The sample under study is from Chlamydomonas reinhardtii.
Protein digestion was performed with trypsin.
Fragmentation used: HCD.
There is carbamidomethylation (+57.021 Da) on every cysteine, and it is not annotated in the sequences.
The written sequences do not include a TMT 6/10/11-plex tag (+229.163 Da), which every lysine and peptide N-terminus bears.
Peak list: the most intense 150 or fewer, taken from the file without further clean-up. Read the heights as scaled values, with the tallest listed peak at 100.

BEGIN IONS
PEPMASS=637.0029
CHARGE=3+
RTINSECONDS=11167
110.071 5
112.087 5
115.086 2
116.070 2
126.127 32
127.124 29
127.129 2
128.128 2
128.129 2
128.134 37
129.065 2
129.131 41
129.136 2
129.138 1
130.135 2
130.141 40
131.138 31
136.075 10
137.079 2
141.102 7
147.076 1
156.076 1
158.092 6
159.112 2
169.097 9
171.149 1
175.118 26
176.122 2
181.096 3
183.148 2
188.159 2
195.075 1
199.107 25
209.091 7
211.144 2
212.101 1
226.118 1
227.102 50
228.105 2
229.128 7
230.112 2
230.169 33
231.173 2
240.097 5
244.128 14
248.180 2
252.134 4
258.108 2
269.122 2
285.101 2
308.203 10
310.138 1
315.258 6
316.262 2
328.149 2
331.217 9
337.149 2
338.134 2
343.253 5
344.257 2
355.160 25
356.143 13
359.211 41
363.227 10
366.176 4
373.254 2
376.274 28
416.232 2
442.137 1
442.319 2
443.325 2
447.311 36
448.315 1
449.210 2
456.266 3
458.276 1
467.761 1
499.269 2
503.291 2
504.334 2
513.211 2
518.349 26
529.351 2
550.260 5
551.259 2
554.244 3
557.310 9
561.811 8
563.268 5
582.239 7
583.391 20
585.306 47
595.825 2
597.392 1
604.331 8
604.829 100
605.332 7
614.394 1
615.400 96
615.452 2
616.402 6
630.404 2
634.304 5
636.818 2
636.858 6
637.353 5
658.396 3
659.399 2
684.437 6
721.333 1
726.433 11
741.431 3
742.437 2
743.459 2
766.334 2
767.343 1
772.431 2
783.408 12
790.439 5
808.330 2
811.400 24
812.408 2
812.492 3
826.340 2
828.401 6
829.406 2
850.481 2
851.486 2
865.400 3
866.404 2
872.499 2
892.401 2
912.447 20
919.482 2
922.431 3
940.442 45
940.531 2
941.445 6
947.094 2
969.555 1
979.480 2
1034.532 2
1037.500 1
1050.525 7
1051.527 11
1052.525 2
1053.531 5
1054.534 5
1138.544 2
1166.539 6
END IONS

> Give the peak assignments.
y_1 = 376.274; y_2 = 447.311; y_3 = 518.349; y_4 = 615.400; y_4++ = 308.203; y_5 = 743.459; y_6 = 872.499; y_7 = 969.555; b_1 = 359.211; b_2 = 456.266; b_3 = 585.306; b_5 = 811.400; b_6 = 940.442; b_7 = 1037.500; b_8 = 1166.539; y_4-H2O = 597.392; y_5-NH3 = 726.433; b_6-H2O = 922.431; a_1 = 331.217; a_3 = 557.310; a_5 = 783.408; a_6 = 912.447; a_8 = 1138.544; internal PEQ-H2O = 337.149; internal EPE-H2O = 338.134; internal PEQ = 355.160; internal EPE = 356.143; internal PEPEE = 582.239; tag ion = 230.169; tag reporter = 126.127; tag reporter = 127.124; tag reporter = 127.129; tag reporter = 128.128; tag reporter = 128.129; tag reporter = 128.134; tag reporter = 129.131; tag reporter = 129.136; tag reporter = 129.138; tag reporter = 130.135; tag reporter = 130.141; tag reporter = 131.138; tag ion 13C = 231.173; y_2 13C = 448.315; y_4 13C = 616.402; b_5 13C = 812.408; b_6 13C = 941.445

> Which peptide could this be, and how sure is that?
EPEPEEPEQPAAK (firm)

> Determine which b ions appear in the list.
b1, b2, b3, b5, b6, b7 and b8.

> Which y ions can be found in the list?
y1, y2, y3, y4, y5, y6 and y7.

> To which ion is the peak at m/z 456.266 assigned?
The peak at m/z 456.266 is assigned to b_2, which represents the first 2 residues (EP), charge 1+.